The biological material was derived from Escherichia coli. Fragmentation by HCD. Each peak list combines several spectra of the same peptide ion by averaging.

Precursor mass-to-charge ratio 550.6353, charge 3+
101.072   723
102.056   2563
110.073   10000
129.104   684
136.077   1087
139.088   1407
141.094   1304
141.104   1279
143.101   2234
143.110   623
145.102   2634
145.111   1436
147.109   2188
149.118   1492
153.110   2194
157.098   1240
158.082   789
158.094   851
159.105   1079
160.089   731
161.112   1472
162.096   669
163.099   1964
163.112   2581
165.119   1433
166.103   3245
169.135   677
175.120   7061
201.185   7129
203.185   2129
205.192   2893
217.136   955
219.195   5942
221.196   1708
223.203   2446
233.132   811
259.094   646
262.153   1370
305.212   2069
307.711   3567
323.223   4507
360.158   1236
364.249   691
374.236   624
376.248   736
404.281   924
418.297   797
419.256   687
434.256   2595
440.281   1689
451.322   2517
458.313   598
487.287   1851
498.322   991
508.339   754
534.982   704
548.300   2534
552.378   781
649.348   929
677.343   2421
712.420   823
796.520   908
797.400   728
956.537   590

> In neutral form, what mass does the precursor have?
Computed: 1648.884 Da. Method: (m/z − 1.00728) × 3.

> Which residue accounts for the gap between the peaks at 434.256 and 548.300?
Here the gap is 114.044, a match for asparagine (N) with its residue mass of 114.043.

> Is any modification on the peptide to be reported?
Yes; an iTRAQ 8-plex tag on the N-terminus.

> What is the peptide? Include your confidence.
#1 [iTRAQ8plex]-ENEPFDVALRR 99%

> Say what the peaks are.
{"102.056": "Imm-E", "158.094": "y1-NH3", "175.120": "y1", "305.212": "intact tag", "307.711": "y5++", "360.158": "int(PFD)", "434.256": "b1", "487.287": "y8++", "498.322": "y4-NH3", "548.300": "b2", "649.348": "a3", "677.343": "b3", "712.420": "y6-NH3", "956.537": "y8-NH3"}

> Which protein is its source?
Small ribosomal subunit protein bS21 (rpsU, P68679), residues 8 to 18.

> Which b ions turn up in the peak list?
b1, b2 and b3.